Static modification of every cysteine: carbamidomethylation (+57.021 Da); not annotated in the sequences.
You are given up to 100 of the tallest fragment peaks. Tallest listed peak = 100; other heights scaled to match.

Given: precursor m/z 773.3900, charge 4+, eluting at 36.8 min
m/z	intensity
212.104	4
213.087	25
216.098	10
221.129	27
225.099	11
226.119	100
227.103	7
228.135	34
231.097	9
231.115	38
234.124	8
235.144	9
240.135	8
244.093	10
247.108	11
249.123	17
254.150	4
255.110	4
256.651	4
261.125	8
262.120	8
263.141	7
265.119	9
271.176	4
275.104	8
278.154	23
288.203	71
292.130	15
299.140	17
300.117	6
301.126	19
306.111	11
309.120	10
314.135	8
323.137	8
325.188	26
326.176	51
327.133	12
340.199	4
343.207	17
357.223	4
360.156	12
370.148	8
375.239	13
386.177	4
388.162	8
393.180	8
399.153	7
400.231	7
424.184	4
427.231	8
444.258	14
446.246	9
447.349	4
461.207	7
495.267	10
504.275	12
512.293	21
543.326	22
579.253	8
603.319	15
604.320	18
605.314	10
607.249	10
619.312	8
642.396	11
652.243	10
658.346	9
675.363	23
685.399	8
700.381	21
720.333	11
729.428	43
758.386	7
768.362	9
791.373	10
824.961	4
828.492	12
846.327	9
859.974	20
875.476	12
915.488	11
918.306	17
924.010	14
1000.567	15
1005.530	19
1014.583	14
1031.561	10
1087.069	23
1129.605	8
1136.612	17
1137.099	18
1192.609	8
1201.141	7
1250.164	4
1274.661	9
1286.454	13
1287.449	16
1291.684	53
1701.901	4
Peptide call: FTETN[Deamidated]PQVYYQASLRPYGVTVYHSLR
Confidence: tentative, 55%
Lower-ranked matches: FTETNPQ[Deamidated]VYYQASLRPYGVTVYHSLR - doubtful, 35%
The fragments leave the site open.
Protein match: Low-density lipoprotein receptor-related protein 2 (LRP2, P98164)
Peak identities for the first candidate:
288.203 y2
375.239 y3
512.293 y4
256.651 y4²⁺
675.363 y5
875.476 y7
1031.561 y9
1291.684 y11
859.974 y15²⁺
924.010 y16²⁺
1005.530 y17²⁺
1087.069 y18²⁺
1136.612 y19²⁺
249.123 b2
271.176 y2-NH3
357.223 y3-H2O
495.267 y4-NH3
1274.661 y11-NH3
1701.901 y15-NH3
915.488 y16-NH3²⁺
231.115 b2-H2O
360.156 b3-H2O
461.207 b4-H2O
221.129 a2
314.135 internal-TN[Deamidated]P
325.188 internal-PQV
388.162 internal-YHS

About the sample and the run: Organism of origin: Homo sapiens. Sample details: material: urinary exosomes. The digestion used trypsin. The peptide ions were fragmented by HCD.